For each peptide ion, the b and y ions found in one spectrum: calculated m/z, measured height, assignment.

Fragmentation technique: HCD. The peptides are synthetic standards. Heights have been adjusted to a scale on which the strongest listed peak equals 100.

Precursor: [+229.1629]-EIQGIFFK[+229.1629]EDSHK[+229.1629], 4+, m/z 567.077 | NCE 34
257.171	36	y2^2
300.687	72	y3^2
358.200	7	y4^2
359.213	13	b1
376.276	48	y1
401.236	3	y6^3
422.722	3	y5^2
450.259	12	y7^3
472.297	21	b2
499.282	31	y8^3
513.335	18	y2
536.977	5	y9^3
600.367	40	y3
601.351	50	y6^2
630.677	4	b12^3
636.365	2	y12^3
657.377	100	b4
674.885	63	y7^2
711.431	9	b8^2
715.394	9	y4
748.419	96	y8^2
770.461	37	b5
775.953	6	b9^2
804.961	5	y9^2
833.472	64	y10^2
844.436	8	y5
876.982	12	b11^2
917.529	9	b6

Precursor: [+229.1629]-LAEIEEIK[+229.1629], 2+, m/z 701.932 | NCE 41
343.254	70	b1
376.276	72	y1
414.291	44	b2
489.360	43	y2
543.334	100	b3
618.402	27	y3
656.418	29	b4
747.445	28	y4
785.461	41	b5
860.529	18	y5
914.503	50	b6
989.572	10	y6
1027.587	12	b7
1060.609	22	y7

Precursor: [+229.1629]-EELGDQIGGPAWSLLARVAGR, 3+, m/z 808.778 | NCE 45
175.119	27	y1
232.140	6	y2
303.178	12	y3
315.196	1	y6^2
359.213	36	b1
371.738	1	y7^2
402.246	16	y4
428.280	2	y8^2
471.796	3	y9^2
488.255	67	b2
564.835	3	y10^2
600.354	2	y11^2
601.339	30	b3
629.384	3	y6
648.880	4	y12^2
658.361	26	b4
677.391	4	y13^2
705.902	5	y14^2
742.468	2	y7
762.444	2	y15^2
773.388	100	b5
826.473	6	y16^2
855.552	1	y8
901.446	53	b6
912.497	1	y18^2
942.584	4	y9
969.039	1	y19^2
1014.531	8	b7
1071.552	10	b8
1128.573	16	b9
1410.796	2	y14

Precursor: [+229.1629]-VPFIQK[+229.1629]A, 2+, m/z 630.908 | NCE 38
329.239	100	b1
426.291	2	b2
447.313	15	y2
466.792	8	y6^2
573.360	5	b3
575.371	20	y3
586.384	4	b6^2
686.444	5	b4
688.456	14	y4
814.502	2	b5
835.524	7	y5
932.577	89	y6

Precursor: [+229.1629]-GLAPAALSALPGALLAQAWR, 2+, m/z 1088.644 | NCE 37
175.119	17	y1
287.192	42	b1
361.198	5	y2
400.276	100	b2
432.235	5	y3
471.313	99	b3
568.366	7	b4
631.331	6	y5
639.403	22	b5
710.440	31	b6
744.415	7	y6
823.524	17	b7
857.499	5	y7
910.556	16	b8
981.593	19	b9
985.558	6	y9
1082.611	46	y10
1094.677	20	b10
1195.695	9	y11
1266.732	9	y12
1353.764	18	y13
1466.848	11	y14
1537.885	5	y15
1705.975	17	y17

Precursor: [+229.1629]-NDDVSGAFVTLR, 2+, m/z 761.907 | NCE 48
175.119	100	y1
288.203	13	y2
344.213	23	b1
389.251	7	y3
459.240	34	b2
488.319	4	y4
574.267	95	b3
635.388	2	y5
673.335	14	b4
760.367	10	b5
817.389	32	b6
850.478	3	y8
888.426	18	b7
949.547	7	y9
1035.495	3	b8

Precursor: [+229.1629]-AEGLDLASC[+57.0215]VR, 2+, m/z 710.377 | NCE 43
175.119	50	y1
274.187	10	y2
301.207	26	b1
430.250	23	b2
434.218	6	y3
487.271	22	b3
521.250	7	y4
560.277	1	y10^2
592.287	8	y5
600.355	13	b4
705.371	57	y6
715.382	100	b5
820.398	4	y7
828.466	19	b6
899.504	11	b7
933.482	1	y8
986.536	5	b8
990.504	11	y9
1119.546	4	y10

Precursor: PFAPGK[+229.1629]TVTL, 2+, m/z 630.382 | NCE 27
233.150	5	y2
245.128	54	b2
316.166	77	b3
413.218	2	b4
414.252	10	b6^2
464.776	8	b7^2
472.803	100	y7^2
508.321	53	y8^2
514.311	37	b8^2
564.834	18	b9^2
581.855	4	y9^2
790.524	1	y5
827.498	2	b6
847.545	4	y6
944.598	83	y7
1015.635	22	y8
1027.614	1	b8
1162.703	3	y9

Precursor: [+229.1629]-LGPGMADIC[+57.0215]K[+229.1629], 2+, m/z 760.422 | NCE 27
343.254	95	b1
376.276	28	y1
400.276	69	b2
536.306	33	y2
554.350	12	b4
560.788	11	y8^2
589.299	21	y9^2
649.390	100	y3
685.390	19	b5
756.428	12	b6
764.417	18	y4
835.455	24	y5
871.455	89	b7
966.495	9	y6
984.539	14	b8
1023.516	10	y7
1120.569	47	y8
1144.569	15	b9
1177.591	82	y9

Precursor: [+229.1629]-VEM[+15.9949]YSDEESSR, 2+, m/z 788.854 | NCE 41
175.119	55	y1
262.151	15	y2
329.239	60	b1
349.183	47	y3
458.281	65	b2
478.226	35	y4
605.317	9	b3
607.268	100	y5
722.295	14	y6
768.380	3	b4
809.327	12	y7
855.412	2	b5
972.391	20	y8
1099.482	4	b7

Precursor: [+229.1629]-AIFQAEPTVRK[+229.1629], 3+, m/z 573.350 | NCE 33
301.207	10	b1
316.226	2	y3^2
376.276	6	y1
414.291	10	b2
415.276	100	y5^2
479.798	1	y6^2
561.360	5	b3
579.346	2	y8^2
652.880	7	y9^2
671.888	1	b10^2
689.418	5	b4
709.422	6	y10^2
760.456	5	b5
829.546	2	y5
889.498	13	b6